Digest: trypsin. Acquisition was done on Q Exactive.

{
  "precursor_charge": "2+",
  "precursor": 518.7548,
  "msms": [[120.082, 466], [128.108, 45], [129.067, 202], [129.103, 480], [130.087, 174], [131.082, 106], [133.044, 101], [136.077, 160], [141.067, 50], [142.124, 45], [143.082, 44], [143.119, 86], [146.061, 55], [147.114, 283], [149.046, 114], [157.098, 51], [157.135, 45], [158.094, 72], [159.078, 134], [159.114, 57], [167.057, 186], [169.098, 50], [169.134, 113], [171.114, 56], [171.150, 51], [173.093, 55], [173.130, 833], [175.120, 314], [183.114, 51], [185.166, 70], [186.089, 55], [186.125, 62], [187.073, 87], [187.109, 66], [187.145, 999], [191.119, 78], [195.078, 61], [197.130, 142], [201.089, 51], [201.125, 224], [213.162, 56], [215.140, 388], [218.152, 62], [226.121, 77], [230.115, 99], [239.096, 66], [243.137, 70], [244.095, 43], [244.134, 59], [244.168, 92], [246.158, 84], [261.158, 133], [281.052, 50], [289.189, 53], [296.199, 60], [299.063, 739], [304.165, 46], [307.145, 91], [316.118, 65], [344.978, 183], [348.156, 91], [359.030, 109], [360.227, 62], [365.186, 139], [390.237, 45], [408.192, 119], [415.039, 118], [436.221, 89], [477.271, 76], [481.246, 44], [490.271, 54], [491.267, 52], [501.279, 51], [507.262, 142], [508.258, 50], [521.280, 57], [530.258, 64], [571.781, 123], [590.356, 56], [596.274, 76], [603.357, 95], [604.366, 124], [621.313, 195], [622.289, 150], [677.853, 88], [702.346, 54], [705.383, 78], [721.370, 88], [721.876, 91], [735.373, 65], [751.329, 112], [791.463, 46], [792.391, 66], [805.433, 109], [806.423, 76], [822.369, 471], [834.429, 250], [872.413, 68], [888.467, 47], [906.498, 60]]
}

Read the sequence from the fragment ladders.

With a charge of 2+, the precursor at m/z 518.7548 amounts to 1035.495 Da as a neutral molecule.

The y-ion series, read from the C-terminus, with a start of 19.018 (water plus a proton):
y1 147.114: +128.096 = K
y 365.186: +218.072 = a gap, perhaps A + M(+15.99), or M + S
y 436.221: +71.035 = A
y 507.262: +71.041 = A
y 622.289: +115.027 = D
y 751.329: +129.040 = E
y 822.369: +71.040 = A
Difference between MH+ and the last y ion: 214.13 = a gap, perhaps L/I + T

Reading from the N-terminal end, the b series starts at a proton (1.007):
b2 215.140: +214.133 = a gap, perhaps L/I + T
b 530.258: +315.118 = a gap, perhaps E + W

Sequence with mass gaps: <gap 214.133>AEDAA<gap 218.072>K.

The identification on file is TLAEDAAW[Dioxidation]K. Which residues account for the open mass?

214.133: TL, 214.132 by calculation
218.072: W[Dioxidation], 218.069 by calculation
The peptide's calculated mass is 1035.487 Da.

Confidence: probable, 90%
Annotated peaks: {"y(1)": 147.11, "y(2)": 365.19, "y(3)": 436.22, "y(4)": 507.26, "y(5)": 622.29, "y(6)": 751.33, "y(7)": 822.37, "b(2)": 215.14, "b(5)": 530.26, "y(1)-H2O": 129.10, "y(1)-NH3": 130.09, "y(2)-NH3": 348.16, "b(2)-H2O": 197.13, "a(2)": 187.15, "internal AED": 316.12}